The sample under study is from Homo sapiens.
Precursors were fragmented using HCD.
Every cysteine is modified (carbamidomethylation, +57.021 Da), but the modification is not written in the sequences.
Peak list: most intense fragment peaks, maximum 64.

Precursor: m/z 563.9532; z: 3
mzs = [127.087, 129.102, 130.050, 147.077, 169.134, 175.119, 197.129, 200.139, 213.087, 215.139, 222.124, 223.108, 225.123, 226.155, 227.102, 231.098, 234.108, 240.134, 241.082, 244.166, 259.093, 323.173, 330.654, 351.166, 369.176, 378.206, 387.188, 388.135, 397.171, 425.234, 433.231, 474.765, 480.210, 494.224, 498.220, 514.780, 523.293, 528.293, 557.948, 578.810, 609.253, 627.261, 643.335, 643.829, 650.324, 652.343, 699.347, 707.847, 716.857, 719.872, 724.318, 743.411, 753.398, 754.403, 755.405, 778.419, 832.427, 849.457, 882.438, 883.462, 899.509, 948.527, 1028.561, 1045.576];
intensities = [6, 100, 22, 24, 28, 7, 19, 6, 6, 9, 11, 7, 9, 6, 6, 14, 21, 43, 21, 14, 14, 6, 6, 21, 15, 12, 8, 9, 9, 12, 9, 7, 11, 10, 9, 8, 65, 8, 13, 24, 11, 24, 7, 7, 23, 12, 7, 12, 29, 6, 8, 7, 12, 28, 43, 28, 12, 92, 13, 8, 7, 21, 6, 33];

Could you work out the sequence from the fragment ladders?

Since the precursor at m/z 563.9532 has charge 3+, its neutral mass is 1688.838 Da.

From a start of water plus a proton (19.018), the y ions read from the C-terminal end:
y1 147.077: +128.059 = Q
y2 234.108: +87.031 = S
y3 397.171: +163.063 = Y
y4 494.224: +97.053 = P
y5 650.324: +156.100 = R
y6 778.419: +128.095 = K
y7 849.457: +71.038 = A
y8 948.527: +99.070 = V
y9 1045.576: +97.049 = P
MH+ minus the last y ion: 644.27 = residues not identified by this step

Partial sequence: [644.27 Da]PVAKRPYSQ.

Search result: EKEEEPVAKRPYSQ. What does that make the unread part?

644.27 = EKEEE (calculated 644.265)
The whole peptide comes to 1688.837 Da, against 1688.838 measured.

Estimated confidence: confident
Fragment matches: y7 (849.457), y9(2+) (523.293), b2-H2O (240.134), y9 (1045.576), y12(2+) (716.857), internal-PV-CO (169.134), y6 (778.419), y10-H2O(2+) (578.810), b5-H2O (627.261), y1 (147.077), y5 (650.324), y1-NH3 (130.050), y8 (948.527), y2 (234.108), internal-EE-H2O (241.082), internal-PV (197.129), b3-H2O (369.176), internal-EE (259.093), internal-EE-CO (231.098), precursor-H2O(3+) (557.948), y7(2+) (425.234), y7-NH3 (832.427), y12-H2O(2+) (707.847), y4 (494.224), b4-H2O (498.220), internal-EEE (388.135), y3 (397.171), y9-NH3(2+) (514.780), b3 (387.188), b6-H2O (724.318), y11-H2O(2+) (643.335), y8(2+) (474.765), internal-AK (200.139), b12-H2O(2+) (719.872), y9-NH3 (1028.561), internal-EP (227.102)